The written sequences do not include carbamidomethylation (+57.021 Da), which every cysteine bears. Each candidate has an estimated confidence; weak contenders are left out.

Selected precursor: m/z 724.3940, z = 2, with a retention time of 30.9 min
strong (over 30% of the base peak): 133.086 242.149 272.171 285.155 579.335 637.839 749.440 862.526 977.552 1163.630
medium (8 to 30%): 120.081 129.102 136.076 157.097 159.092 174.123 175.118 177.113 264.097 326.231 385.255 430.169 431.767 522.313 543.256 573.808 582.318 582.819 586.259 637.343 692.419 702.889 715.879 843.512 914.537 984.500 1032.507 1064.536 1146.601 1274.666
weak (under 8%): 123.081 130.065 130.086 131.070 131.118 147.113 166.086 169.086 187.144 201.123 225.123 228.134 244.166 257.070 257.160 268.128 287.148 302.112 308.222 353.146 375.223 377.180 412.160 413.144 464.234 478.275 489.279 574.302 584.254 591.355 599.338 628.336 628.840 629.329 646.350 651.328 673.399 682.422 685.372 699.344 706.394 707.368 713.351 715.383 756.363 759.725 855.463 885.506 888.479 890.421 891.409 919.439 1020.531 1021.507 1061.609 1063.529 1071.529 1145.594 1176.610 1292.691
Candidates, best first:
  (carb)-LQWDLGLGHLPR, 99%
Modified residues: carbamylation on the N-terminus
Explained intensity: 69%
Bonds covered: 11 of 11
Protein: RRP12-like protein (RRP12, Q5JTH9)
Species: Homo sapiens
Observed mass: 1446.773 Da
Fragment matches:
129.10	a1
157.10	b1
159.09	W immonium
175.12	y1
228.13	internal GLG
257.16	a2
268.13	b2-NH3
272.17	y2
285.16	b2
302.11	internal WD
375.22	y7^2
385.26	y3
430.17	internal QWD
431.77	y8^2
489.28	y9^2
522.31	y4
543.26	internal QWDL
573.81	y10-NH3^2
579.34	y5
582.32	y10^2
582.82	y10^2 13C
586.26	b4
628.34	b11-H2O^2
628.84	b11-H2O^2 13C
637.34	b11^2
637.84	y11-NH3^2
646.35	y11^2
692.42	y6
699.34	b5
715.38	precursor-H2O^2
715.88	precursor-NH3^2
749.44	y7
756.36	b6
862.53	y8
977.55	y9
1063.53	b9
1064.54	b9 13C
1146.60	y10-NH3
1163.63	y10
1176.61	b10
1274.67	y11-NH3

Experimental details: The biological source of the sample is Homo sapiens. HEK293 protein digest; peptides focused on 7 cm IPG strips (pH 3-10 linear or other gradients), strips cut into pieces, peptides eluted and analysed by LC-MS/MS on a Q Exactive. The sample: run type: fraction series; strain: HEK293; material: cells; fraction: 08. The proteins underwent trypsin digestion. Ions fragmented via HCD.